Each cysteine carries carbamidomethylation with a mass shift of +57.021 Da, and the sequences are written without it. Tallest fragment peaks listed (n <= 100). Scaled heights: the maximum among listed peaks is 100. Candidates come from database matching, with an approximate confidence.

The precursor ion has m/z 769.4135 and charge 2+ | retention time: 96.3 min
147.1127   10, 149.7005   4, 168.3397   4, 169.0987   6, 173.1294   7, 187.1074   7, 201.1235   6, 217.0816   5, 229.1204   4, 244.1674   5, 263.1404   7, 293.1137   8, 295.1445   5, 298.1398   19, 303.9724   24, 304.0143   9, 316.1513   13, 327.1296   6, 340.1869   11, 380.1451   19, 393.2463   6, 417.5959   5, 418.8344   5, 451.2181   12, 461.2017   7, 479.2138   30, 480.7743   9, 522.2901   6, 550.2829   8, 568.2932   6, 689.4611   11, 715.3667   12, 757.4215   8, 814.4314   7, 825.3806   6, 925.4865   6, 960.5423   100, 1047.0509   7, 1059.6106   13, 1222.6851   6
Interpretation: VSEYVPEIVEFVK [0.99]
Error: +3.2 ppm; Intensity explained: 70%; Bonds covered: 7 of 12; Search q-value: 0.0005; Protein match: Cysteine--tRNA ligase, cytoplasmic (cars1, E7FDV9); Residues: 319-331; Protein's organism: Danio rerio; Stretches of unproven order: V1-S2, P6-V9, F11-V12
Matched peaks:
y1	147.1127
b2-H2O	169.0987
b2	187.1074
internal-VE-CO	201.1235
internal-SE	217.0816
internal-VE	229.1204
internal-YV	263.1404
internal-EY	293.1137
b3-H2O	298.1398
b3	316.1513
internal-PEI	340.1869
internal-SEY	380.1451
y3	393.2463
a4	451.2181
b4-H2O	461.2017
b4	479.2138
y8^2	480.7743
y4	522.2901
internal-PEIVEF	715.3667
y8	960.5423
y9	1059.6106
y10	1222.6851

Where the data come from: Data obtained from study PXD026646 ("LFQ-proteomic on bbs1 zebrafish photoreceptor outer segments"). Sampled organism(s): Danio rerio. Sample conditions: material: photoreceptor outer segments (retina); genotype: bbs1 knockout; time: adult, 5 months; extract: sucrose gradient enriched outer segments. Protein cleavage by trypsin. Peptides were fragmented with HCD and the spectra were recorded on Q Exactive HF.